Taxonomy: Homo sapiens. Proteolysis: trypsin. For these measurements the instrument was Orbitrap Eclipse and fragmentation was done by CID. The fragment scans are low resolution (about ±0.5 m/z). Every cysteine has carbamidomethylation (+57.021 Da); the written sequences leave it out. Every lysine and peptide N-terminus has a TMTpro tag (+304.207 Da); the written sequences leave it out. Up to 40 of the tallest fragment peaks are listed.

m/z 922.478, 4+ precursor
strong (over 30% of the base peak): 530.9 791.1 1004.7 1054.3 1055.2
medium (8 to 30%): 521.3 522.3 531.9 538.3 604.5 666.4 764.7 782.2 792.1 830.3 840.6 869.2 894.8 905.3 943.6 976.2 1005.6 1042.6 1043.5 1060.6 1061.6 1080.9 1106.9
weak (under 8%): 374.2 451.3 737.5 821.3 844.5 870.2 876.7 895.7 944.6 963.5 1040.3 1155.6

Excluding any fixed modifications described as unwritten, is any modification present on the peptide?
Yes. Reportable: oxidation on M13.

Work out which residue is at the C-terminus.
It is lysine (K).

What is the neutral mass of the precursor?
Computed: 3685.883 Da. Method: (m/z − 1.00728) × 4.

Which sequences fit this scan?
DNNPVVVLENELM[Oxidation]YGVPFEFPPEAQSK
Reliability: 99%

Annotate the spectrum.
791.1 y11++ | 1054.3 b16++ | 530.9 y7++ | 1004.7 b15++ | 1060.6 y7 | 521.3 y2-NH3 | 894.8 b13++ | 869.2 y13++ | 1061.6 y7 iso1 | 604.5 y8++ | 840.6 y12++ | 976.2 b14++ | 1043.5 y7-NH3 | 1042.6 b7 | 666.4 y3 | 538.3 y2 | 1080.9 y16++ | 943.6 b6 | 737.5 y4 | 844.5 b5 | 451.3 y1 | 963.5 y6 | 1155.6 b8

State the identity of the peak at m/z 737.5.
It is y4 at m/z 737.5: the last 4 residues (AQSK), charge 1+.